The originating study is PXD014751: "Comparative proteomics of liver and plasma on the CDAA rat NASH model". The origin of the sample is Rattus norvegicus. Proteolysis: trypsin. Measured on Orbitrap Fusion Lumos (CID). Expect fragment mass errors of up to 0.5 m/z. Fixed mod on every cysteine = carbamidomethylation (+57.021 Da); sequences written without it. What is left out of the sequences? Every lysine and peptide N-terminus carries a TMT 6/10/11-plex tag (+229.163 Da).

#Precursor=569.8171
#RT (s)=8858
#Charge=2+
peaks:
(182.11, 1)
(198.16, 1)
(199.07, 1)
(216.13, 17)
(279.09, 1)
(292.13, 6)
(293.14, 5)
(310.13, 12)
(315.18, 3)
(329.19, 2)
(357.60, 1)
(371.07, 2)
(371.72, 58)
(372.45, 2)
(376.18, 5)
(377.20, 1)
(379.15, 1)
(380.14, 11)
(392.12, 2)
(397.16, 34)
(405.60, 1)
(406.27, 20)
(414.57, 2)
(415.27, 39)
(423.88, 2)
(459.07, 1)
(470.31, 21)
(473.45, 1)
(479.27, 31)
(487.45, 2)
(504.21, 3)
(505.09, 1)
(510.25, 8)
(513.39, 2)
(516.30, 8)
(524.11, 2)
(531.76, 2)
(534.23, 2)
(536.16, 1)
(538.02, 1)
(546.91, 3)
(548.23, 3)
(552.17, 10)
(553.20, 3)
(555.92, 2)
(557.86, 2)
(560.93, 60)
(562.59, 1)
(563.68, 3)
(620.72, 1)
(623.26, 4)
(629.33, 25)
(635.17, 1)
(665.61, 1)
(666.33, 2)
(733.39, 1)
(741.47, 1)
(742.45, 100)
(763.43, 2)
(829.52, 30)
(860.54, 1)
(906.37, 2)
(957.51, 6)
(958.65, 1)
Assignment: SAQLLSQY (99%)
Modified residues: only the fixed ones | Calculated mass: 1137.6233 Da | Precursor mass error: -3.2 ppm | Explained intensity: 52% | Bonds covered: 5 of 7 | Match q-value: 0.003 | Protein: Pyruvate kinase PKLR (Pklr, P12928) | Taxon: Rattus norvegicus | Measured neutral mass: 1137.620 Da | Order not shown by the fragments: S1-Q3
Peaks accounted for: 310.13 [y2] | 397.16 [y3] | 510.25 [y4] | 623.26 [y5] | 516.30 [b3] | 629.33 [b4] | 742.45 [b5] | 829.52 [b6] | 957.51 [b7] | 292.13 [y2-H2O] | 380.14 [y3-NH3] | 560.93 [p-H2O 2+] | 958.65 [b7 isotope]